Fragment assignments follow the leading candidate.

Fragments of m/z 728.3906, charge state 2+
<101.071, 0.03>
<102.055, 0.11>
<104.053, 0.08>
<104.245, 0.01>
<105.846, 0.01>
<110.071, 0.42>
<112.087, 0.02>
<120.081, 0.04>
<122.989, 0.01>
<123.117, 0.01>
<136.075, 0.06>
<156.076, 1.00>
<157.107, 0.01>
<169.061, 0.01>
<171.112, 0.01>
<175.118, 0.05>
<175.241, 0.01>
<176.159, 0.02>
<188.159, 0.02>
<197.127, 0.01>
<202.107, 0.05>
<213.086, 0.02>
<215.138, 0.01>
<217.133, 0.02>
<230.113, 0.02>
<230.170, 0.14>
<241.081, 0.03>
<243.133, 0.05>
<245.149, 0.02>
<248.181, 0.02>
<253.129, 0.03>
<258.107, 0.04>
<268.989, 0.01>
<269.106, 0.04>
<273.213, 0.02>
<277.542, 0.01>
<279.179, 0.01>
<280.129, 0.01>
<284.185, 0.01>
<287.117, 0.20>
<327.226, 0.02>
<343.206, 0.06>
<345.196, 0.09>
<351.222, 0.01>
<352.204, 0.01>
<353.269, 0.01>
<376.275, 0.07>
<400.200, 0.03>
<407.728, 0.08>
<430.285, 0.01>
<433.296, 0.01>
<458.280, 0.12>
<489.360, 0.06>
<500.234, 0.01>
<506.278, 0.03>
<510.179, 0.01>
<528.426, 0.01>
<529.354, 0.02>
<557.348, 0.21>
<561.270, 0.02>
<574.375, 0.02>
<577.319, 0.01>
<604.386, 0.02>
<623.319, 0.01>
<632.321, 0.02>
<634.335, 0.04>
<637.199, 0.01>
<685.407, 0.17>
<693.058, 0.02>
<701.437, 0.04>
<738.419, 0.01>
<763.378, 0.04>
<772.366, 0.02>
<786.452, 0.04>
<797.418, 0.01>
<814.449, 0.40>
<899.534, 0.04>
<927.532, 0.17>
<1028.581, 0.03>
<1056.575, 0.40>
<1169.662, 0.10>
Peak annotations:
  156.076 y1
  287.117 y2
  400.200 y3
  345.196 b1
  458.280 b2
  557.348 b3
  685.407 b4
  814.449 b5
  927.532 b6
  1056.575 b7
  1169.662 b8
  269.106 y2-H2O
  797.418 b5-NH3
  430.285 a2
  529.354 a3
  786.452 a5
  899.534 a6
  1028.581 a7
  215.138 EL-CO internal
  230.113 QE-CO internal
  243.133 EL internal
  258.107 QE internal
  500.234 QELE internal
  101.071 immonium Q
  102.055 immonium E
  104.053 immonium M
  110.071 immonium H
  230.170 tag ion
Call: [TMT6plex]-DLVQELELMH (0.99)
Molecular formula: C61[13C]4H107N14[15N]O20S
Calculated mass: 1454.7642 Da
Share of listed intensity explained: 76%
Bond coverage: 9 of 9
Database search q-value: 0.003
Termini: one end was not made by the enzyme
Order not shown by the fragments: none

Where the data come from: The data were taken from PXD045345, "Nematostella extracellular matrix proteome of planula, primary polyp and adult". The analysed material came from Nematostella vectensis. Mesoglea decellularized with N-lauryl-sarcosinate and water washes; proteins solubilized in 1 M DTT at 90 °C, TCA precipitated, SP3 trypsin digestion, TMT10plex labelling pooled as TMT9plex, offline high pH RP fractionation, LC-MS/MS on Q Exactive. The sample was digested using trypsin. Mass spectrometer: Q Exactive.